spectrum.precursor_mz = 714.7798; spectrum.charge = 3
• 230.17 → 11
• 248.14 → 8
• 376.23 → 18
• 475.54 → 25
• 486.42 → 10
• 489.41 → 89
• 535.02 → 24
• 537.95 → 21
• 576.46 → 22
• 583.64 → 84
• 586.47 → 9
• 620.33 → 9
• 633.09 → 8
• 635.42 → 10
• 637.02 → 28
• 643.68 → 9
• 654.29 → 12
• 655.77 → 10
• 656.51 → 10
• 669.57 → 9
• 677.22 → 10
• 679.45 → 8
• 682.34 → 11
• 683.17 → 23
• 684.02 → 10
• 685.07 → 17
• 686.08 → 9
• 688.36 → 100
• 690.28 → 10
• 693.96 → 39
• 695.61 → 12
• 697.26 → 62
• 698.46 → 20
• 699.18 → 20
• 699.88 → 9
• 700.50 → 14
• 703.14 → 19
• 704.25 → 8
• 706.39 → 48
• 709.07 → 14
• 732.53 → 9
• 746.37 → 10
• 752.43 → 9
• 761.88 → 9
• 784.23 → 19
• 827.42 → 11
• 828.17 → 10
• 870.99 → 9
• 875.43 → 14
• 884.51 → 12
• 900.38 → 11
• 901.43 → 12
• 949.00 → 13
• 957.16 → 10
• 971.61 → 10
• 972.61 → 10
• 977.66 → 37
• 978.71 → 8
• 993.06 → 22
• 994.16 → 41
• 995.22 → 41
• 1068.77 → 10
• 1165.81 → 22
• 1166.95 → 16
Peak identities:
  376.23 y1 +K[+229.1629]
  489.41 y2 +L
  576.46 y3 +S
  971.61 y6 +PQK[+42.0106]
  486.42 y6^2+
  1068.77 y7 +P
  535.02 y7^2+
  1165.81 y8 +P
  583.64 y8^2+
  620.33 b3 +[+229.1629]-LNY
  977.66 b4 +K[+229.1629]
  537.95 b5^2+ +P
  586.47 b6^2+ +P
  699.18 b8^2+ +PQ
  784.23 b9^2+ +K[+42.0106]
  709.07 precursor-18^3+
  978.71 b4 13C
  1166.95 y8 13C
Candidates:
- [+229.1629]-LNYK[+229.1629]PPPQK[+42.0106]SLK[+229.1629] (99%)
Formula: C92[13C]12H171N20[15N]3O24
Error: -0.2 ppm
Intensity explained: 35%
Bond coverage: 8 of 11
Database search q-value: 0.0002
Protein's organism: Homo sapiens
Neutral mass: 2141.318 Da
Order not shown by the fragments: L1-Y3, P7-Q8

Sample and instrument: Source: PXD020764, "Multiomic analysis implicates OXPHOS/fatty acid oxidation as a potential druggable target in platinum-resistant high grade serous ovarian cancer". The sample was obtained from Homo sapiens. The digest was prepared with trypsin. Fragmentation by CID; spectra measured on Orbitrap Fusion. The fragment scans are low resolution (about ±0.5 m/z).